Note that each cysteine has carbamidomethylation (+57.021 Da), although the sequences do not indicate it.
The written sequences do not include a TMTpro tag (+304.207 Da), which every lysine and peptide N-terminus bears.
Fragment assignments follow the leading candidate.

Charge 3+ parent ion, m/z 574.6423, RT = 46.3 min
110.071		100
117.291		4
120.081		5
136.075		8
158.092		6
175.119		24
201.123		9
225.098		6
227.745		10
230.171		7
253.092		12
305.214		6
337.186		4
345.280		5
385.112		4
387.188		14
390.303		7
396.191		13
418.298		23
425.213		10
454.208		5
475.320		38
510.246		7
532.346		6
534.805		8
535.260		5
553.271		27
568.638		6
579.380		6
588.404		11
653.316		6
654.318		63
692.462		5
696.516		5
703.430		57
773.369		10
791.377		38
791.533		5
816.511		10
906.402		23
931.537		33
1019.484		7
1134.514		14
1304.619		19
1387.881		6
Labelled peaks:
175.119  y_1 +R
425.213  y_3 +SY
553.271  y_4 +Q
654.318  y_5 +T
791.377  y_6 +H
396.191  y_6++
906.402  y_7 +D
1019.484  y_8 +I
510.246  y_8++
1134.514  y_9 +D
1304.619  y_11 +GI
418.298  b_1 +I
475.320  b_2 +G
588.404  b_3 +I
703.430  b_4 +D
816.511  b_5 +I
931.537  b_6 +D
534.805  b_7++ +H
158.092  y_1-NH3
535.260  y_4-H2O
773.369  y_6-H2O
387.188  y_6-H2O++
390.303  a_1
568.638  p-H2O+++
225.098  internal DH-CO
253.092  internal DH
110.071  imm. H
136.075  imm. Y
305.214  intact tag
Top hit: IGIDIDHTQSYR
How sure: secure
PTMs: only the fixed ones
Error: -1.1 ppm
Share of listed intensity explained: 87%
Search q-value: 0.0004
Source protein: Msx2-interacting protein (SPEN, Q96T58)
Protein positions: 1159-1170
Precursor neutral mass: 1720.905 Da
Residues whose order the peaks leave open: S10-Y11

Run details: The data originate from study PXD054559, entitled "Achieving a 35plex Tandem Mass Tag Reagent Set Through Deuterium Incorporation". The sample material stems from Homo sapiens. Enzyme used for proteolysis: trypsin. Which fragmentation method? HCD.